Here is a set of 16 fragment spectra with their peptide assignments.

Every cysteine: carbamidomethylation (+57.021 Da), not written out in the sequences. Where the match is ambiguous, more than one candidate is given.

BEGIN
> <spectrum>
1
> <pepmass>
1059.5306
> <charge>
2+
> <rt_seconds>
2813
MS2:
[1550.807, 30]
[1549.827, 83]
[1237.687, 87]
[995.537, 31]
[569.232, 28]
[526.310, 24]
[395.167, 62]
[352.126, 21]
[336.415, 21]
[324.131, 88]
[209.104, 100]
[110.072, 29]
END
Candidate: AHDASSPSQPDLSSLVHLTR (probable, 90%)
Chemical formula: C89H144N28O32; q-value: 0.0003; Source protein: Midasin (Mdn1, A2ANY6); Taxon: Mus musculus; Residues the ladder does not order: A1-H2, P7-Q9, P10-V16, H17-R20
What each peak is: 526.31 [y4], 1237.69 [y11], 1549.83 [y14], 209.10 [b2], 324.13 [b3], 395.17 [b4], 569.23 [b6], 110.07 [imm. H]

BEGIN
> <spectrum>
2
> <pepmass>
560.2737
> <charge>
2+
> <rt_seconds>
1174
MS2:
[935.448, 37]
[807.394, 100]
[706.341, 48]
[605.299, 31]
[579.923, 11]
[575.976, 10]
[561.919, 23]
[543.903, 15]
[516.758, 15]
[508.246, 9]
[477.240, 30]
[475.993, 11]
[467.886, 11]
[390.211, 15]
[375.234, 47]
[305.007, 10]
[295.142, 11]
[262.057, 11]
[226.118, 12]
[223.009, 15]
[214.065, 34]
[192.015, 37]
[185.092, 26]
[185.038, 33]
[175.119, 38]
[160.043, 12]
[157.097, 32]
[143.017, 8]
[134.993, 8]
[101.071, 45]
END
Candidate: SPQTTQSGASR (confident, 99%)
Chemical formula: C43H74N16O19; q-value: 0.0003; Source protein: Little elongation complex subunit 1 (Ice1, E9Q286); Taxon: Mus musculus; Residues the ladder does not order: G8-S10
What each peak is: 175.12 [y1], 390.21 [y4], 477.24 [y5], 605.30 [y6], 706.34 [y7], 807.39 [y8], 935.45 [y9], 516.76 [y10 2+], 185.09 [b2], 508.25 [y10-NH3 2+], 295.14 [b3-H2O], 157.10 [a2], 226.12 [internal PQ], 101.07 [imm. Q]

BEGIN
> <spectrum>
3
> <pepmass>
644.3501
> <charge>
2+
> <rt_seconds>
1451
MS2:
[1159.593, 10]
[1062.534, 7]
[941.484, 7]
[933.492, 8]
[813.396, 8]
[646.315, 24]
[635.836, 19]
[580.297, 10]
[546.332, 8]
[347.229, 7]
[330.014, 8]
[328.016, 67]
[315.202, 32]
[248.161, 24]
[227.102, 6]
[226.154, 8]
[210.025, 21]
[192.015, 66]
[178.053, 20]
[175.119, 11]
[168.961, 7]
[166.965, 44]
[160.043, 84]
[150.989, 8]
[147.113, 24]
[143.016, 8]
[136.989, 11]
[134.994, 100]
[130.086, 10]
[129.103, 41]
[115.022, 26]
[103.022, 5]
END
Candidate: KPEATSQAQVTK (confident, 99%)
Chemical formula: C54H94N16O20; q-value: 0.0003; Source protein: Methylcytosine dioxygenase TET1 (Tet1, Q3URK3); Taxon: Mus musculus; Residues the ladder does not order: A4-Q7
What each peak is: 147.11 [y1], 248.16 [y2], 347.23 [y3], 546.33 [y5], 933.49 [y9], 1062.53 [y10], 1159.59 [y11], 580.30 [y11 2+], 226.15 [b2], 813.40 [b8], 941.48 [b9], 129.10 [y1-H2O], 130.09 [y1-NH3], 635.84 [precursor-NH3 2+]

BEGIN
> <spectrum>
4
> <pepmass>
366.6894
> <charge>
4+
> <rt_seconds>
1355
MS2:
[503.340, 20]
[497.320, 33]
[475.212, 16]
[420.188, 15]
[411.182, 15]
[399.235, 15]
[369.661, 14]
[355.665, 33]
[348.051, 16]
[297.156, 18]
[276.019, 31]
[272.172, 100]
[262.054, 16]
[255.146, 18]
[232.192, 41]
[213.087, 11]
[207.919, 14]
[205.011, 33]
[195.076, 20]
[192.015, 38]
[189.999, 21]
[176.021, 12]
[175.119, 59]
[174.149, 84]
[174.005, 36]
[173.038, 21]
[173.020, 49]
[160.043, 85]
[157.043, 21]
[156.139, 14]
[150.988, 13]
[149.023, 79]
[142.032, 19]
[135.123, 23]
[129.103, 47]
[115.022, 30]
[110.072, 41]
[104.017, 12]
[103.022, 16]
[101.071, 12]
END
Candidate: ADREEHTQPKPR (probable, 90%)
Chemical formula: C60H98N22O21; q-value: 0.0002; Source protein: LIM domain and actin-binding protein 1 (Lima1, Q9ERG0); Taxon: Mus musculus; Residues the ladder does not order: A1-H6, P9-K10
What each peak is: 175.12 [y1], 272.17 [y2], 497.32 [y4], 369.66 [b6 2+], 420.19 [b7 2+], 255.15 [y2-NH3], 411.18 [b7-H2O 2+], 475.21 [b8-H2O 2+], 101.07 [imm. Q], 110.07 [imm. H]

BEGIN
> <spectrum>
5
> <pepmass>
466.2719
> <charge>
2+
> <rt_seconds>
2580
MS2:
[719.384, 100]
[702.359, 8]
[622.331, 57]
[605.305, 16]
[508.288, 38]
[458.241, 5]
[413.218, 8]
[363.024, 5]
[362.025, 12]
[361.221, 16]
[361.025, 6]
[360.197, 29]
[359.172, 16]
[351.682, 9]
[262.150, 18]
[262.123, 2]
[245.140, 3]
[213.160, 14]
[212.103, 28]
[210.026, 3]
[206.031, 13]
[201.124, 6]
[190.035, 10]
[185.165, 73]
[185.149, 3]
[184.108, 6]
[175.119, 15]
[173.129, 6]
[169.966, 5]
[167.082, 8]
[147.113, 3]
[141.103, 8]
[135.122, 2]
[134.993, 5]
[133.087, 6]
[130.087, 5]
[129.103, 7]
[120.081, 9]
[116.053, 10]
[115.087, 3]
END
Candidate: VLPNFVSR (confident, 99%)
Chemical formula: C43H70N12O11; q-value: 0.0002; Source protein: Sal-like protein 4 (Sall4, Q8BX22); Taxon: Mus musculus; Residues the ladder does not order: V1-L2
What each peak is: 175.12 [y1], 262.15 [y2], 361.22 [y3], 508.29 [y4], 622.33 [y5], 719.38 [y6], 360.20 [y6 2+], 213.16 [b2], 605.31 [y5-NH3], 702.36 [y6-NH3], 351.68 [y6-NH3 2+], 185.17 [a2], 184.11 [internal PN-CO], 212.10 [internal PN], 359.17 [internal PNF], 458.24 [internal PNFV], 120.08 [imm. F]

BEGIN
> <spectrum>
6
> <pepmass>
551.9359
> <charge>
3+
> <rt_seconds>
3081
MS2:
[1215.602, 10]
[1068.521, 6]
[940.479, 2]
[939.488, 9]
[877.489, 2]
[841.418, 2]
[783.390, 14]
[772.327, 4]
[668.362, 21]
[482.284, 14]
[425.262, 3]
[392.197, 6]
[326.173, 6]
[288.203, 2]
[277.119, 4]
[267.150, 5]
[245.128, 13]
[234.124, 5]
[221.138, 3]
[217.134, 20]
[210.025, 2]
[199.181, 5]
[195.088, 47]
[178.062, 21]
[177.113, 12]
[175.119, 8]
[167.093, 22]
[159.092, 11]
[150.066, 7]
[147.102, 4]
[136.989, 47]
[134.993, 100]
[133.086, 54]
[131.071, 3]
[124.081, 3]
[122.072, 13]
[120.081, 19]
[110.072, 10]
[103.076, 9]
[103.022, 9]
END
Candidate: GHPFFEGVDWGHIR (confident, 99%)
Chemical formula: C78H104N22O19; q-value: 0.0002; Source protein: Serine/threonine-protein kinase 38-like (Stk38l, Q7TSE6); Taxon: Mus musculus; Residues the ladder does not order: G1-H2, P3-F4, G7-V8
What each peak is: 175.12 [y1], 288.20 [y2], 425.26 [y3], 482.28 [y4], 668.36 [y5], 783.39 [y6], 392.20 [y6 2+], 939.49 [y8], 1068.52 [y9], 1215.60 [y10], 195.09 [b2], 326.17 [y5-NH3 2+], 167.09 [a2], 110.07 [imm. H], 120.08 [imm. F], 159.09 [imm. W]

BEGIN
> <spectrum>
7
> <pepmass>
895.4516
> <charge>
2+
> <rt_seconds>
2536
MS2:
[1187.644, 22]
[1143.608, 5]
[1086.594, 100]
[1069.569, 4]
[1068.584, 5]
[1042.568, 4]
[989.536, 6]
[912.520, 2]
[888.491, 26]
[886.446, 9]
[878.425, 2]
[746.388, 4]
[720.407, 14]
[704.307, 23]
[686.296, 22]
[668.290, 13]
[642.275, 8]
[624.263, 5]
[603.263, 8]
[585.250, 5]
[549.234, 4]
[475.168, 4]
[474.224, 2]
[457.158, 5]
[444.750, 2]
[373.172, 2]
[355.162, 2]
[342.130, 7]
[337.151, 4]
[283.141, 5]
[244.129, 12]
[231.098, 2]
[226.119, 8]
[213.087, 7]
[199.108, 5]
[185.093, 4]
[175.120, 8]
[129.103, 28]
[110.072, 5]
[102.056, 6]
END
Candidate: ETEDKTPTPAPSFLTR (confident, 99%)
Chemical formula: C78H124N20O28; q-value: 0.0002; Source protein: Methylcytosine dioxygenase TET1 (Tet1, Q3URK3); Taxon: Mus musculus; Residues the ladder does not order: E1-T2, E3-D4, P9-A10, P11-T15
What each peak is: 175.12 [y1], 720.41 [y6], 888.49 [y8], 444.75 [y8 2+], 989.54 [y9], 1086.59 [y10], 1187.64 [y11], 231.10 [b2], 475.17 [b4], 603.26 [b5], 704.31 [b6], 1068.58 [y10-H2O], 1069.57 [y10-NH3], 213.09 [b2-H2O], 342.13 [b3-H2O], 457.16 [b4-H2O], 585.25 [b5-H2O], 686.30 [b6-H2O], 102.06 [a1], 886.45 [precursor-H2O 2+], 185.09 [internal PS], 199.11 [internal TP], 244.13 [internal DK], 355.16 [internal EDK-H2O], 373.17 [internal EDK]

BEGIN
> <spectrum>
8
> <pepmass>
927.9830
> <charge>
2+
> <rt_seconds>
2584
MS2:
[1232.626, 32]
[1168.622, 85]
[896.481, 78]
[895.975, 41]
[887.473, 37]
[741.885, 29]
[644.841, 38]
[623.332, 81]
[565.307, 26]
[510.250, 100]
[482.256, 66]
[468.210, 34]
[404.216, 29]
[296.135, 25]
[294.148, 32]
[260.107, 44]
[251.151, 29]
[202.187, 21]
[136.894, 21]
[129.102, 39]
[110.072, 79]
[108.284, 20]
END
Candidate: CVIHIHTLATAAVSSM[Oxidation]K (probable, 90%)
Chemical formula: C79H135N23O24S2; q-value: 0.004; Source protein: Gamma-adducin (Add3, Q9QYB5); Taxon: Mus musculus; Residues the ladder does not order: C1-V2, H6-A12, M16-K17
What each peak is: 294.15 [y2], 468.21 [y4], 1232.63 [y12], 741.89 [y14 2+], 260.11 [b2], 510.25 [b4], 623.33 [b5], 644.84 [b12 2+], 129.10 [y1-H2O], 1168.62 [y12-CH4SO], 482.26 [a4], 895.98 [precursor-CH4SO 2+], 251.15 [internal IH], 110.07 [imm. H], 896.48 [precursor-CH4SO 2+ isotope]

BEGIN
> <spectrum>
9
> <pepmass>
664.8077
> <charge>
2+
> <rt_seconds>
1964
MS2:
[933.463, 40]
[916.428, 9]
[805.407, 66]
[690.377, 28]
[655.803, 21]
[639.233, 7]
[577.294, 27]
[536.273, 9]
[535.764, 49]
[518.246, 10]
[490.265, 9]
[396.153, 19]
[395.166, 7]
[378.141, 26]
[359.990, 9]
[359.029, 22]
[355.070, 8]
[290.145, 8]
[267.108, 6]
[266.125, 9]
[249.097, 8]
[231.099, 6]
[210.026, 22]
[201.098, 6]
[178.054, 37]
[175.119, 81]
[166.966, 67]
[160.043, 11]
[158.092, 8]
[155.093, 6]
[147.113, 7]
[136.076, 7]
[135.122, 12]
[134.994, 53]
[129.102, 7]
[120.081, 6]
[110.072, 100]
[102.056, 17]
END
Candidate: EEHQDISSLDR (confident, 99%)
Chemical formula: C53H85N17O23; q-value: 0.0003; Source protein: Lethal(3)malignant brain tumor-like protein 2 (L3mbtl2, P59178); Taxon: Mus musculus; Residues the ladder does not order: S8-L9
What each peak is: 175.12 [y1], 290.15 [y2], 490.27 [y4], 577.29 [y5], 690.38 [y6], 805.41 [y7], 933.46 [y8], 535.76 [y9 2+], 396.15 [b3], 639.23 [b5], 158.09 [y1-NH3], 916.43 [y8-NH3], 378.14 [b3-H2O], 102.06 [a1], 231.10 [a2], 655.80 [precursor-H2O 2+], 249.10 [internal EH-H2O], 266.13 [internal HQ], 267.11 [internal EH], 395.17 [internal EHQ], 110.07 [imm. H]

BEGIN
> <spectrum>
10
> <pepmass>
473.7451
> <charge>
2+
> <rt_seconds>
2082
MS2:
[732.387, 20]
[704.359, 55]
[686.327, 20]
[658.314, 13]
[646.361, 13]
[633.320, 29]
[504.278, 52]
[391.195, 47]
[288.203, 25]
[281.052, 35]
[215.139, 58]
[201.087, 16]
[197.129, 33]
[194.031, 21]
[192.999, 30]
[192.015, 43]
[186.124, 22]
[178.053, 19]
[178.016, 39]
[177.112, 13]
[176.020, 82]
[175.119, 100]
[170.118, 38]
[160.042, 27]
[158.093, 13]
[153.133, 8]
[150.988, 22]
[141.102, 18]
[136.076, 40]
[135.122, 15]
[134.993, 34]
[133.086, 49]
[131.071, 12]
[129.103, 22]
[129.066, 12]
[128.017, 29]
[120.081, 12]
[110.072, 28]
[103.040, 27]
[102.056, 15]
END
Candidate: ELAEISER (confident, 99%)
Chemical formula: C39H67N11O16; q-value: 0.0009; Source protein: Solute carrier family 4 (anion exchanger), member 1, adaptor protein (Slc4a1ap, E9PX68); Taxon: Mus musculus; Residues the ladder does not order: E1-L2, S6-E7
What each peak is: 175.12 [y1], 391.20 [y3], 504.28 [y4], 633.32 [y5], 704.36 [y6], 158.09 [y1-NH3], 102.06 [a1], 215.14 [a2]

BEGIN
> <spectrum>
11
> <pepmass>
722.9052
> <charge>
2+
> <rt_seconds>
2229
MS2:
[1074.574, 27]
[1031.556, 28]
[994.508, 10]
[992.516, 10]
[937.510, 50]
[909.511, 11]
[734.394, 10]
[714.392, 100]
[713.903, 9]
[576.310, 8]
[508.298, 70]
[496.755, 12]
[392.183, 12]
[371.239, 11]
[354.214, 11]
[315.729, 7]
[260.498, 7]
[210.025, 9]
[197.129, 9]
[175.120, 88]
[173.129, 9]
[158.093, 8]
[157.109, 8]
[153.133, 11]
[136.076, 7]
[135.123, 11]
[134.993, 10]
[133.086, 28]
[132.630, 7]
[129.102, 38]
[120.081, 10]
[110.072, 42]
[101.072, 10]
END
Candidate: RGTVPSLPEHPVR (probable, 90%)
Chemical formula: C63H105N21O18; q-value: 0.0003; Source protein: Calmodulin-regulated spectrin-associated protein 3 (Camsap3, Q80VC9); Taxon: Mus musculus; Residues the ladder does not order: R1-V4, P5-L7, P8-E9, P11-V12
What each peak is: 175.12 [y1], 371.24 [y3], 508.30 [y4], 734.39 [y6], 1031.56 [y9], 937.51 [b9], 1074.57 [b10], 157.11 [y1-H2O], 158.09 [y1-NH3], 354.21 [y3-NH3], 909.51 [a9], 713.90 [precursor-H2O 2+], 714.39 [precursor-NH3 2+], 197.13 [internal VP], 110.07 [imm. H]

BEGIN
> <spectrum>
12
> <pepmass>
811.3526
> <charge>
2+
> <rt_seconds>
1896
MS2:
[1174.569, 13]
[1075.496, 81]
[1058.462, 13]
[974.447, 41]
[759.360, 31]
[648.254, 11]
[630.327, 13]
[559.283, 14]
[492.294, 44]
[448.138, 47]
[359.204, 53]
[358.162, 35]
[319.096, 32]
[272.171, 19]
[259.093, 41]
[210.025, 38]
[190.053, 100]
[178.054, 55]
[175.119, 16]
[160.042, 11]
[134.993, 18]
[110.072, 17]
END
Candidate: [Acetyl]-M[Oxidation]EEVTSQEAAESPR (confident, 99%)
Chemical formula: C64H104N18O29S; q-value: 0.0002; Residues the ladder does not order: S6-Q7, E8-A9, A10-E11
What each peak is: 175.12 [y1], 272.17 [y2], 359.20 [y3], 559.28 [y5], 759.36 [y7], 974.45 [y9], 1075.50 [y10], 1174.57 [y11], 190.05 [b1], 319.10 [b2], 448.14 [b3], 648.25 [b5], 259.09 [internal EE], 358.16 [internal EEV]

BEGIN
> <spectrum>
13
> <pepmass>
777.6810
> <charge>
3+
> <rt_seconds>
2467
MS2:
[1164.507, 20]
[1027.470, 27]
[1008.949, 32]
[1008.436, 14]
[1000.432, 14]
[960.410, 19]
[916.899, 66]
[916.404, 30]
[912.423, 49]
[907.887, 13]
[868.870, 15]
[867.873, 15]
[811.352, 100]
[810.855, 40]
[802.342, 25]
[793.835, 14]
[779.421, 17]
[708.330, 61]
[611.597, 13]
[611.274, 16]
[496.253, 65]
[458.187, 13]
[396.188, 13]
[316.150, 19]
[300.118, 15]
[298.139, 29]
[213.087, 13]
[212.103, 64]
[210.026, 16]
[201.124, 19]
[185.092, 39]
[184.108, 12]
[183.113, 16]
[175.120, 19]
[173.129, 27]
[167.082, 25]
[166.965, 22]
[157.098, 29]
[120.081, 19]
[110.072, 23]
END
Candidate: LSDPSPNPTGSDHNGFPDSSFR (probable, 90%)
Chemical formula: C99H143N29O37; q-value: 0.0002; Source protein: Methylcytosine dioxygenase TET1 (Tet1, Q3URK3); Taxon: Mus musculus; Residues the ladder does not order: L1-S2, P4-S5, P8-N14, G15-F16, S19-F21
What each peak is: 175.12 [y1], 496.25 [y4], 611.27 [y5], 708.33 [y6], 912.42 [y8], 810.86 [y15 2+], 867.87 [y16 2+], 916.40 [y17 2+], 1008.44 [y19 2+], 201.12 [b2], 316.15 [b3], 802.34 [y15-NH3 2+], 907.89 [y17-NH3 2+], 183.11 [b2-H2O], 298.14 [b3-H2O], 173.13 [a2], 157.10 [internal PS-CO], 167.08 [internal PS-H2O], 184.11 [internal PN-CO], 185.09 [internal PS], 212.10 [internal PN], 213.09 [internal DP], 300.12 [internal SDP], 396.19 [internal PSPN], 458.19 [internal PTGSD], 110.07 [imm. H], 120.08 [imm. F]

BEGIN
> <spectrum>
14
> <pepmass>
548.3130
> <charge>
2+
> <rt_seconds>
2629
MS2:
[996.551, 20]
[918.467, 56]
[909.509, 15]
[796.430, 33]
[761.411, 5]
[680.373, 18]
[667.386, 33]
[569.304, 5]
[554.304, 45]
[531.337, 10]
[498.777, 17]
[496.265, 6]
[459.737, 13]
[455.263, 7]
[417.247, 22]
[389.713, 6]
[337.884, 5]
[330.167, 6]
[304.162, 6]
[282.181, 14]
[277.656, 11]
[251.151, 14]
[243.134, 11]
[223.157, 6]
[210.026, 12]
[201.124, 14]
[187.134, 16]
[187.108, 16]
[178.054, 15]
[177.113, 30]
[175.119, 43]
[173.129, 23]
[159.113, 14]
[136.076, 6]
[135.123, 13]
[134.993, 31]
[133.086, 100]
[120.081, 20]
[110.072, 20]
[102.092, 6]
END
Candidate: VSLELHIER (confident, 99%)
Chemical formula: C48H82N14O15; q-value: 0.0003; Source protein: Nuclear pore complex protein Nup85 (Nup85, Q8R480); Taxon: Mus musculus; Residues the ladder does not order: none
What each peak is: 175.12 [y1], 304.16 [y2], 417.25 [y3], 554.30 [y4], 277.66 [y4 2+], 667.39 [y5], 796.43 [y6], 909.51 [y7], 455.26 [y7 2+], 996.55 [y8], 498.78 [y8 2+], 187.11 [b2], 389.71 [y6-H2O 2+], 282.18 [b3-H2O], 159.11 [a2], 173.13 [internal SL-CO], 201.12 [internal SL], 223.16 [internal LH-CO], 243.13 [internal LE], 251.15 [internal LH], 330.17 [internal SLE], 110.07 [imm. H]

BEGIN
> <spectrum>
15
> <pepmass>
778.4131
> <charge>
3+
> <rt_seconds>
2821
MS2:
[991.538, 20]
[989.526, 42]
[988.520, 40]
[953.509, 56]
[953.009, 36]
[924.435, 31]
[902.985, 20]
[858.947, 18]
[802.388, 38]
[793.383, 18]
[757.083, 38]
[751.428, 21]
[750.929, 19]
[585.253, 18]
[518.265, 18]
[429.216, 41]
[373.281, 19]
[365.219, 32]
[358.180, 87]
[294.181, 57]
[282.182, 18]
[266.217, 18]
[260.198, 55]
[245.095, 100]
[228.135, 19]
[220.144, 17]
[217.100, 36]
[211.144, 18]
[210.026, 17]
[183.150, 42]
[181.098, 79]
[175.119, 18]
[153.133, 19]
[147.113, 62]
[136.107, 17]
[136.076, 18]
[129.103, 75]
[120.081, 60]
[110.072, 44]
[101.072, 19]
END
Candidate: M[Oxidation]PLATSTDHGHNLQTVQLLIK (probable, 90%)
Chemical formula: C101H169N29O32S; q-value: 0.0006; Source protein: Spectrin beta chain, non-erythrocytic 1 (Sptbn1, Q62261); Taxon: Mus musculus; Residues the ladder does not order: M1-P2, T5-D8, H9-Q17
What each peak is: 147.11 [y1], 260.20 [y2], 373.28 [y3], 750.93 [y13 2+], 953.01 [y17 2+], 988.52 [y18 2+], 245.10 [b2], 358.18 [b3], 429.22 [b4], 924.44 [b17 2+], 129.10 [y1-H2O], 181.10 [b2-CH4SO], 294.18 [b3-CH4SO], 365.22 [b4-CH4SO], 217.10 [a2], 757.08 [precursor-CH4SO 3+], 183.15 [internal PL-CO], 211.14 [internal PL], 228.14 [internal NL], 282.18 [internal PLA], 101.07 [imm. Q], 110.07 [imm. H], 751.43 [y13 2+ isotope], 953.51 [y17 2+ isotope]

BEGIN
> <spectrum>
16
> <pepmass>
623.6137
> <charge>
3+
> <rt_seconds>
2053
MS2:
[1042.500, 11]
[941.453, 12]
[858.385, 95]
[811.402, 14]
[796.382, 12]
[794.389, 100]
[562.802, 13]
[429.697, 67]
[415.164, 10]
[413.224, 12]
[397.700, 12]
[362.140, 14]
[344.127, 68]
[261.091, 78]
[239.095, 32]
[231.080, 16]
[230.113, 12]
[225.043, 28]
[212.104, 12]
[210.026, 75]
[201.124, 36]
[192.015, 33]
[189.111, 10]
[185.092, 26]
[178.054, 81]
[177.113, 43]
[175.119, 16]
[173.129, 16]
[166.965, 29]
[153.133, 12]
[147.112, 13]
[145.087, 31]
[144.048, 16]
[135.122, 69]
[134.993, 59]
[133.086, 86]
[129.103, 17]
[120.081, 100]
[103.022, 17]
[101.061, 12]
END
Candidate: [Acetyl]-AM[Oxidation]TAGATTTFPM[Oxidation]SNHTR (probable, 90%)
Chemical formula: C76H121N23O28S2; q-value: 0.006; Source protein: Serine/threonine-protein kinase 38-like (Stk38l, Q7TSE6); Taxon: Mus musculus; Residues the ladder does not order: A1-M2, A4-F10, P11-N14, H15-T16
What each peak is: 175.12 [y1], 413.22 [y3], 858.39 [y7], 429.70 [y7 2+], 261.09 [b2], 362.14 [b3], 794.39 [y7-CH4SO], 397.70 [y7-CH4SO 2+], 941.45 [y8-CH4SO], 1042.50 [y9-CH4SO], 344.13 [b3-H2O], 415.16 [b4-H2O], 212.10 [internal TAG-H2O], 230.11 [internal TAG], 120.08 [imm. F]

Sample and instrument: Sample species: Mus musculus. The study asks whether TET1 has catalytic activity-independent functions at bivalent genes in mouse embryonic stem cells by mapping its protein interactome. FLAG-tagged TET1 immunoprecipitates were compared with empty-vector immunoprecipitates by SILAC, in two label-swapped biological replicates. Sample details: material: embryonic stem cells; silac mix: Tet1 FLAG IP (light) vs empty vector IP (heavy). The protease here was trypsin. Data were collected with HCD fragmentation on LTQ Orbitrap Velos.